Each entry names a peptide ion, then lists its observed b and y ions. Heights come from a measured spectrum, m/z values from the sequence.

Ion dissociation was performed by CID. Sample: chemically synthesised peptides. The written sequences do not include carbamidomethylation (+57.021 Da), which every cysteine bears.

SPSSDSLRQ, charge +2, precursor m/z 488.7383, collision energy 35
147.076 3 y1
185.092 37 b2
252.150 1 y4 2+
272.124 20 b3
303.178 20 y2
309.664 1 y5 2+
353.180 1 y6 2+
359.156 9 b4
396.696 20 y7 2+
416.262 37 y3
445.222 100 y8 2+
474.183 22 b5
503.294 47 y4
561.215 4 b6
618.321 60 y5
674.299 4 b7
705.353 53 y6
792.385 78 y7
830.400 14 b8
889.437 3 y8

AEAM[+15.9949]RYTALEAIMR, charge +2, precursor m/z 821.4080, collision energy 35
272.124 1 b3
306.159 1 y2
402.226 2 y7 2+
419.159 1 b4
419.243 1 y3
420.189 2 b7 2+
490.281 7 y4
512.250 2 b9 2+
534.281 1 y9 2+
575.261 6 b5
612.290 2 b11 2+
612.332 2 y10 2+
619.323 5 y5
685.850 46 y11 2+
721.368 4 y12 2+
732.407 23 y6
734.352 4 b13 2+
738.324 17 b6
803.444 100 y7
839.372 1 b7
904.492 5 y8
910.409 1 b8
1023.493 2 b9
1067.555 1 y9
1152.535 1 b10
1223.573 1 b11
1223.656 1 y10
1336.657 1 b12
1370.692 1 y11
1441.729 1 y12
1467.697 5 b13
1570.772 1 y13

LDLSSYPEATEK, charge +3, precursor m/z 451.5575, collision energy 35
147.113 2 y1
189.105 1 y3 2+
229.118 16 b2
276.155 1 y2
289.145 1 y5 2+
337.671 100 y6 2+
342.202 4 b3
377.203 1 y3
419.203 5 y7 2+
429.234 6 b4
448.240 1 y4
506.235 4 y9 2+
516.266 18 b5
562.777 9 y10 2+
577.283 7 y5
620.291 2 y11 2+
674.336 28 y6
679.330 56 b6
776.383 1 b7
837.399 1 y7
905.425 1 b8
924.431 1 y8
1011.463 1 y9

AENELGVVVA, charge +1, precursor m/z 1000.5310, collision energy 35
288.192 1 y3
315.130 1 b3
387.260 1 y4
444.173 1 b4
444.282 1 y5
557.257 6 b5
557.366 6 y6
614.278 2 b6
686.408 1 y7
713.346 21 b7
800.451 1 y8
812.415 67 b8
911.483 100 b9
929.494 1 y9

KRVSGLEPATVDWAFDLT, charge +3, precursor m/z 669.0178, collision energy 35
233.150 2 y2
236.156 1 b4 2+
285.203 1 b2
321.208 1 b6 2+
348.177 1 y3
384.272 1 b3
385.730 12 b7 2+
434.256 2 b8 2+
469.775 6 b9 2+
471.304 1 b4
495.245 2 y4
520.298 11 b10 2+
528.325 1 b5
566.282 2 y5
569.833 10 b11 2+
627.346 5 b12 2+
641.409 5 b6
720.386 7 b13 2+
752.361 2 y6
755.904 19 b14 2+
770.452 9 b7
829.438 24 b15 2+
867.388 4 y7
867.505 4 b8
886.952 67 b16 2+
938.542 2 b9
938.976 2 y17 2+
943.494 100 b17 2+
966.457 2 y8
1039.589 1 b10
1067.504 1 y9
1138.542 1 y10
1138.658 1 b11
1235.594 3 y11
1253.685 1 b12
1364.637 1 y12
1510.801 1 b14
1534.742 1 y14

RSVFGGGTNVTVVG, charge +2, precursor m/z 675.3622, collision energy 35
244.140 1 b2
274.176 1 y3
331.174 1 b7 2+
343.209 1 b3
375.224 2 y4
381.698 1 b8 2+
438.720 1 b9 2+
474.292 1 y5
488.254 1 b10 2+
490.277 1 b4
538.778 5 b11 2+
547.299 1 b5
588.312 60 b12 2+
588.335 60 y6
604.320 1 b6
637.846 100 b13 2+
661.342 1 b7
689.383 1 y7
746.404 1 y8
762.389 1 b8
803.426 1 y9
860.447 1 y10
876.432 1 b9
975.501 9 b10
1007.516 1 y11
1076.548 5 b11
1106.584 1 y12
1175.617 13 b12
1193.616 1 y13

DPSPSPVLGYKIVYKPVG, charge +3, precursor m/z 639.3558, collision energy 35
213.087 3 b2
272.160 3 y3
282.163 3 y5 2+
300.119 10 b3
331.697 1 y6 2+
388.239 1 y7 2+
397.172 1 b4
400.255 1 y4
452.287 1 y8 2+
484.204 1 b5
533.818 1 y9 2+
562.329 1 y10 2+
571.298 1 b11 2+
581.257 1 b6
618.871 1 y11 2+
627.840 6 b12 2+
662.387 3 y6
668.405 1 y12 2+
677.374 1 b13 2+
680.325 1 b7
716.932 9 y13 2+
758.906 1 b14 2+
760.448 7 y14 2+
775.471 3 y7
793.409 1 b8
808.974 100 y15 2+
822.953 1 b15 2+
850.430 1 b9
852.490 29 y16 2+
871.480 1 b16 2+
901.017 1 y17 2+
903.566 1 y8
1013.494 1 b10
1066.630 1 y9
1123.651 1 y10
1141.589 1 b11
1236.735 1 y11
1353.741 1 b13
1432.856 1 y13
1516.805 1 b14

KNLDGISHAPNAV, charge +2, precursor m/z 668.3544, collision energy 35
189.123 1 y2
243.145 2 b2
303.166 1 y3
321.184 1 b6 2+
348.177 1 y7 2+
356.229 3 b3
400.219 43 y4
404.719 1 y8 2+
433.230 1 y9 2+
468.749 4 b9 2+
471.256 45 y5
490.743 1 y10 2+
517.275 3 b10 2+
528.278 2 b5
547.285 1 y11 2+
574.296 25 b11 2+
604.307 2 y12 2+
608.315 10 y6
609.815 62 b12 2+
641.362 28 b6
695.347 30 y7
728.394 6 b7
808.431 5 y8
865.453 68 y9
936.490 100 b9
980.480 11 y10
1033.542 1 b10
1093.564 9 y11
1147.585 1 b11
1207.607 17 y12
1218.623 1 b12

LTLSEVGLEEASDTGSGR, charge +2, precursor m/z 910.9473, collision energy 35
319.172 2 y3
328.223 1 b3
376.194 8 y4
415.255 1 b4
440.194 1 y9 2+
477.242 18 y5
504.715 1 y10 2+
544.298 4 b5
589.768 1 y12 2+
592.269 22 y6
639.302 1 y13 2+
643.366 11 b6
679.301 45 y7
700.388 5 b7
703.823 1 y14 2+
747.339 4 y15 2+
750.338 33 y8
803.881 10 y16 2+
813.472 9 b8
854.405 1 y17 2+
879.380 42 y9
942.514 11 b9
1008.423 58 y10
1071.557 11 b10
1121.507 22 y11
1142.594 19 b11
1178.528 100 y12
1229.626 8 b12
1277.597 35 y13
1344.653 12 b13
1406.639 8 y14
1445.701 9 b14
1493.671 7 y15
1502.722 3 b15
1589.754 5 b16
1606.755 2 y16
1646.776 2 b17